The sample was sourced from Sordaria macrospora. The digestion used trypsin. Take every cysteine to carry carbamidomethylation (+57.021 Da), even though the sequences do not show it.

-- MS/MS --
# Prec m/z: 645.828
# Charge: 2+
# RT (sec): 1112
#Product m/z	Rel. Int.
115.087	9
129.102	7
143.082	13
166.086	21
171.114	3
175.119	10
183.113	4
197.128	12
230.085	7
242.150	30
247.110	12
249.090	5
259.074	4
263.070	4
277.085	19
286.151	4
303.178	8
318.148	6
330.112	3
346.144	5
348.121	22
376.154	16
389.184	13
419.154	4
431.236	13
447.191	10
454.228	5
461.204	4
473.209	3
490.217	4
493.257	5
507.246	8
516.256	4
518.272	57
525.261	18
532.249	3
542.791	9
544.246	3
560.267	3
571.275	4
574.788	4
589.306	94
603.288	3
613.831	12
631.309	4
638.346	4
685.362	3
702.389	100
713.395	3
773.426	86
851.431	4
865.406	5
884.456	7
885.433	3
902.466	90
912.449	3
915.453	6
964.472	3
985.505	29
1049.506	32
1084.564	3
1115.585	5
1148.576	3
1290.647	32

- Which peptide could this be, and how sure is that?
  AAVM[Oxidation]EALASQQR [secure]

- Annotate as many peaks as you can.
  175.12 (y1); 303.18 (y2); 431.24 (y3); 518.27 (y4); 589.31 (y5); 702.39 (y6); 773.43 (y7); 902.47 (y8); 1049.51 (y9); 525.26 (y9 2+); 1148.58 (y10); 574.79 (y10 2+); 143.08 (b2); 242.15 (b3); 389.18 (b4); 286.15 (y2-NH3); 685.36 (y6-NH3); 884.46 (y8-H2O); 985.51 (y9-CH4SO); 493.26 (y9-CH4SO 2+); 542.79 (y10-CH4SO 2+); 454.23 (b5-CH4SO); 115.09 (a2); 613.83 (parent-CH4SO 2+); 1290.65 (parent); 171.11 (internal-AV); 247.11 (internal-VM[Oxidation]); 249.09 (internal-M[Oxidation]E-CO); 259.07 (internal-M[Oxidation]E-H2O); 277.09 (internal-M[Oxidation]E); 318.15 (internal-AVM[Oxidation]); 330.11 (internal-M[Oxidation]EA-H2O); 348.12 (internal-M[Oxidation]EA); 376.15 (internal-VM[Oxidation]E); 447.19 (internal-AVM[Oxidation]E); 461.20 (internal-M[Oxidation]EAL)

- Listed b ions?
  b2, b3 and b4.